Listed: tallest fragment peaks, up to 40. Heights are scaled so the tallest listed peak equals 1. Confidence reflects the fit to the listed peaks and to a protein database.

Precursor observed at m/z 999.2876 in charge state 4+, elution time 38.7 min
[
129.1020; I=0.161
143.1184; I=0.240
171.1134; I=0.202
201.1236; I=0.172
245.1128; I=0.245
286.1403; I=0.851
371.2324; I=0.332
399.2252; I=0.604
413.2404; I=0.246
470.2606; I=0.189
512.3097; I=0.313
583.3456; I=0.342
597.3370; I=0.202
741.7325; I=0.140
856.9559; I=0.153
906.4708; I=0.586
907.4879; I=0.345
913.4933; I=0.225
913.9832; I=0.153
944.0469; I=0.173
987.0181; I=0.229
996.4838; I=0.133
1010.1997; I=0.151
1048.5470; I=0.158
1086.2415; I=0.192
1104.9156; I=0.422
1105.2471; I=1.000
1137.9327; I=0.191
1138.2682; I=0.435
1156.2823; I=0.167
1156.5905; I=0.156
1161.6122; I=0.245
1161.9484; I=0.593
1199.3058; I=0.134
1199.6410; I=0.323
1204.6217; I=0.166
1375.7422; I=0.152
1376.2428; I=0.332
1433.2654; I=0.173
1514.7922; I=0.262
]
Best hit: AVDIIAVGNIYDGSYESEVIGKDRLVLVVPPDHELAK (prob. 90%)
Formula: C180H289N45O57
Precursor mass error: +2.9 ppm
Share of listed intensity explained: 75%
Bond coverage: 11 of 36
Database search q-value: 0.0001
Marked peaks:
y30³⁺ isotope 1105.2471
b3 286.1403
b4 399.2252
y32³⁺ isotope 1161.9484
y8 906.4708
y31³⁺ isotope 1138.2682
y30³⁺ 1104.9156
b6 583.3456
a4 371.2324
y25²⁺ isotope 1376.2428
y33³⁺ isotope 1199.6410
b5 512.3097
y27²⁺ 1514.7922
int(DIIA) 413.2404
y32³⁺ 1161.6122
a2 143.1184
b2 171.1134
y5 597.3370
y31³⁺ 1137.9327
y26²⁺ 1433.2654
y2-NH3 201.1236
y1-H2O 129.1020
y25²⁺ 1375.7422
y27³⁺ 1010.1997
y33³⁺ 1199.3058

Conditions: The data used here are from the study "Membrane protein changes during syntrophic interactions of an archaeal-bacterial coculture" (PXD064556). Organisms in this study: Nitratidesulfovibrio vulgaris str. Hildenborough and Methanococcus maripaludis S2. Recorded for this sample: treatment: monoculture; material: whole cells; medium: CCMA medium, anaerobic, 37 °C; time: stationary phase. enzyme=trypsin. Fragmentation by HCD; spectra measured on Orbitrap Exploris 480.